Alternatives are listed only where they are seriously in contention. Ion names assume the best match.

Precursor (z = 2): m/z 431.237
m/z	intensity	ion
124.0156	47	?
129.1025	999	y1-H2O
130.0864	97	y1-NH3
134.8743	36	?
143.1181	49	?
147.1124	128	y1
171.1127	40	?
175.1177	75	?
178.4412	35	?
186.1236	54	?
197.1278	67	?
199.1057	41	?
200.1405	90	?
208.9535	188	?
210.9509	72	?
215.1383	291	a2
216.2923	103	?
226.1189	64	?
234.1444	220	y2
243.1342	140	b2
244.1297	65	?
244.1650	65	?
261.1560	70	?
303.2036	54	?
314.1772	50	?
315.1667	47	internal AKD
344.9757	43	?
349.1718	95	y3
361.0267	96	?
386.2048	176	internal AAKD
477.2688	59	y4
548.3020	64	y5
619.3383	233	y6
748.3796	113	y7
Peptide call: LEAAKDSK
Conf.: 0.99
Next best: none in contention
PTMs: none
Formula: C36H64N10O14
Share of listed intensity explained: 65%
Bond coverage: 7 of 7
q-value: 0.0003
Measured neutral mass: 860.459 Da
Order not fixed by the main ion series: none

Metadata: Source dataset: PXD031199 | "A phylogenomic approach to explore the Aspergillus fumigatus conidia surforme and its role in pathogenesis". The digest was prepared with trypsin. The measurements were made on Q Exactive HF.